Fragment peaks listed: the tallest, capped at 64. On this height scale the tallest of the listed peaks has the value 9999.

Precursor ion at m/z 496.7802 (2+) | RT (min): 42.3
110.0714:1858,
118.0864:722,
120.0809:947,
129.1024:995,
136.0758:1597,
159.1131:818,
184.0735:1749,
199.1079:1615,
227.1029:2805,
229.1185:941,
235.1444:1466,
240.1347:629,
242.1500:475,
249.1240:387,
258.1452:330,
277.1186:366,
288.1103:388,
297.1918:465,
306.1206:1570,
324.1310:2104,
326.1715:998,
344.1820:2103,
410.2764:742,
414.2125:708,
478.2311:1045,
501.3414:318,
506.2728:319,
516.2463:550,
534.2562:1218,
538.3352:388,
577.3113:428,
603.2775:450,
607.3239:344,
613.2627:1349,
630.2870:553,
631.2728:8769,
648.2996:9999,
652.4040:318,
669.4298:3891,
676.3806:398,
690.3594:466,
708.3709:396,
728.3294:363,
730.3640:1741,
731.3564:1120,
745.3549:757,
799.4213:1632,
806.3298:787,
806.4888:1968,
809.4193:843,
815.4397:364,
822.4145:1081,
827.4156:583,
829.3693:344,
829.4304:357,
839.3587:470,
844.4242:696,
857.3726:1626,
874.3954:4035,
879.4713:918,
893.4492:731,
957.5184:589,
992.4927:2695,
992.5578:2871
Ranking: {"GEHPAKLQL": 0.90}
Mass error: +0.8 ppm | Bonds covered: 3 of 8 | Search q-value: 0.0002 | Organism: Homo sapiens | Observed mass: 991.546 Da | Order taken from the database: G1-E2, P4-A5, K6-L9
Peak annotations: y4 (501.3414), y6 (669.4298), y7 (806.4888), b3 (324.1310), y2-H2O (242.1500), y6-NH3 (652.4040), b3-H2O (306.1206), b6-NH3 (603.2775), b8-NH3 (844.4242), prec (992.5578), H immonium (110.0714)
Probably mixed in: KEFENPEV (2+, m/z 496.24): y1 (118.0864), b2 (258.1452), y3 (344.1820), b4 (534.2562), b5 (648.2996), b6 (745.3549), b7 (874.3954)

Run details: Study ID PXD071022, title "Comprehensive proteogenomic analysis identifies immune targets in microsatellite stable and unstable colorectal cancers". The sample under study is from Homo sapiens. Sample details: material: primary tumor tissue (large intestine); clinical group: colorectal adenocarcinoma; extract: HLA class I peptides (W6/32 immunoprecipitation). No protease digestion was performed before the peptides were measured. Instrument | Orbitrap Ascend.